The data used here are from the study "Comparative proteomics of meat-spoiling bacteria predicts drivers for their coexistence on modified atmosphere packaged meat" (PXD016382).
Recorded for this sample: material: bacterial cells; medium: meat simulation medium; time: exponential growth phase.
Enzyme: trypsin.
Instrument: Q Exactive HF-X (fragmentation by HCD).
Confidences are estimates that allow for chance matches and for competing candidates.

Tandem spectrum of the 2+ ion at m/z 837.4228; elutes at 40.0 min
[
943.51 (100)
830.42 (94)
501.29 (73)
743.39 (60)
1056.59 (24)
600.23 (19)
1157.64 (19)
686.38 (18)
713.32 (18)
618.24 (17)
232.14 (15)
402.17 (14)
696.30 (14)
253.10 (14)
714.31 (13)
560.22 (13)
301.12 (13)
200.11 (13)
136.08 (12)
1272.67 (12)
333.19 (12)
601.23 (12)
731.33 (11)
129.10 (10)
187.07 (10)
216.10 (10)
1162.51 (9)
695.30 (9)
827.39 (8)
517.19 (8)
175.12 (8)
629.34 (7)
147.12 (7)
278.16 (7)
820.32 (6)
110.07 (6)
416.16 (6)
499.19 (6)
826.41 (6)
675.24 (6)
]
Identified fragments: 175.12 y1, 187.07 b2, 216.10 int. NT, 232.14 y2, 301.12 b3, 333.19 y3, 402.17 b4, 499.19 b5-H2O, 501.29 y5, 517.19 b5, 600.23 b6-H2O, 618.24 b6, 629.34 y6, 713.32 b7-H2O, 714.31 b7-NH3, 731.33 b7, 743.39 y8, 826.41 b8-H2O, 827.39 b8-NH3, 830.42 y9, 943.51 y10, 1056.59 y11, 1157.64 y12, 1272.67 y13
Leading candidate: DANTDTILSGGQPATGR
Est. probability: 99%
Other contenders: none
Modifications: none
Calculated monoisotopic mass: 1672.8016 Da
Cleavages seen: 13 of 16
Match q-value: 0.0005
Protein match: DNA-directed RNA polymerase subunit beta' (rpoC, A0A1D2KGW4)
Species: Brochothrix thermosphacta
Neutral mass: 1672.831 Da